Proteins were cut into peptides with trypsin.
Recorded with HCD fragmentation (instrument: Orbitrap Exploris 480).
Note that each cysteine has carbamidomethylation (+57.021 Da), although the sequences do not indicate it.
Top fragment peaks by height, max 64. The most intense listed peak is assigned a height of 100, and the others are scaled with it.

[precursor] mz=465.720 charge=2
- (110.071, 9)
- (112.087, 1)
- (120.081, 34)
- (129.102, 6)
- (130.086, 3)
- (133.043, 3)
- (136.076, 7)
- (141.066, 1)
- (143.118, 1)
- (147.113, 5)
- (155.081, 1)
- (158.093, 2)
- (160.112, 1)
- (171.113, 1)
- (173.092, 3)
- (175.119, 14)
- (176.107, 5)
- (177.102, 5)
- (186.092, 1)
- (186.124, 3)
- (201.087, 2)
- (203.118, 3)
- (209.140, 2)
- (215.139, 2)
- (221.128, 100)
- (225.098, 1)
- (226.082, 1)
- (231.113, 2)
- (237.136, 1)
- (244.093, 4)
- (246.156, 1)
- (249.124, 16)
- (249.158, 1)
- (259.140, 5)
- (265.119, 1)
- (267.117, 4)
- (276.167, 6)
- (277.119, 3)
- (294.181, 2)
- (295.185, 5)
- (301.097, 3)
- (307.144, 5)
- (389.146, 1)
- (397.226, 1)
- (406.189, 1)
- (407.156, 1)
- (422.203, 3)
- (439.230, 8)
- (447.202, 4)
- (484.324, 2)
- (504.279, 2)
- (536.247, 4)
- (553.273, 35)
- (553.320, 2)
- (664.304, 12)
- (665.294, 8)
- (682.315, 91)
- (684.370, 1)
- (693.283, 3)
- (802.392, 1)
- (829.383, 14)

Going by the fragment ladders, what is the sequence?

Precursor (2+) at m/z 465.720: neutral mass 929.425 Da.

From the C-terminus, the y series, with water plus one proton (19.018) as its origin:
y1 175.119: +156.101 = R
y2 276.167: +101.048 = T
y3 439.230: +163.063 = Y
y4 553.273: +114.043 = N
y5 682.315: +129.042 = E
y6 829.383: +147.068 = F
Last y ion to MH+: 101.05 = T

Peptide matched to the spectrum: TFENYTR, computed mass 929.424 Da.

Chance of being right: 99%
Ion assignments: {"112.087": "R-17 immonium", "120.081": "F immonium", "136.076": "Y immonium", "158.093": "y(1)-17", "175.119": "y(1)", "221.128": "a(2)", "226.082": "internal EN-18", "231.113": "b(2)-18", "244.093": "internal EN", "249.124": "b(2)", "259.140": "y(2)-17", "265.119": "internal YT", "276.167": "y(2)", "277.119": "internal FE", "389.146": "internal ENY-18", "406.189": "y(6)-18^2", "407.156": "internal ENY", "422.203": "y(3)-17", "439.230": "y(3)", "536.247": "y(4)-17", "553.273": "y(4)", "664.304": "y(5)-18", "665.294": "y(5)-17", "682.315": "y(5)", "829.383": "y(6)"}